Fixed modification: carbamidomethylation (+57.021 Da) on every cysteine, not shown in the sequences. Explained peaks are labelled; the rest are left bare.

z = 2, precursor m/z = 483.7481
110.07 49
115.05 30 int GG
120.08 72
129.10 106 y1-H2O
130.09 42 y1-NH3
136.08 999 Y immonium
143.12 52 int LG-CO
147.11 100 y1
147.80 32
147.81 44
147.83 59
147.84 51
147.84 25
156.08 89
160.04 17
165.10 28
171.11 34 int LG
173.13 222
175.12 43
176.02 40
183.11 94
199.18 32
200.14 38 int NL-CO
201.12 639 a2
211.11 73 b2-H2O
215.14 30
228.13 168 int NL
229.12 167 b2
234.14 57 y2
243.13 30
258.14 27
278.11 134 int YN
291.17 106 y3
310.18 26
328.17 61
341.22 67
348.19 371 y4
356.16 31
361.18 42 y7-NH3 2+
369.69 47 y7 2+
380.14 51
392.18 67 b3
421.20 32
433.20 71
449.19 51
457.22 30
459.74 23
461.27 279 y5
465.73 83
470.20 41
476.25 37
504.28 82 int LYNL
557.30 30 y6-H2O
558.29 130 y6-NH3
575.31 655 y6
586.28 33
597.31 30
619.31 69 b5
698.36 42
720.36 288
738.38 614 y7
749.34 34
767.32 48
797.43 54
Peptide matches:
  S[Formyl]LYNLGGSK 0.50
  [Formyl]-SLYNLGGSK 0.40
Precursor neutral mass: 965.482 Da

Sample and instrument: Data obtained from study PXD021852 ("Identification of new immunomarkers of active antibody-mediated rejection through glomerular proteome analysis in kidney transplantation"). Source organism: Homo sapiens. Cleaved with trypsin. The instrument used was Orbitrap Fusion Lumos.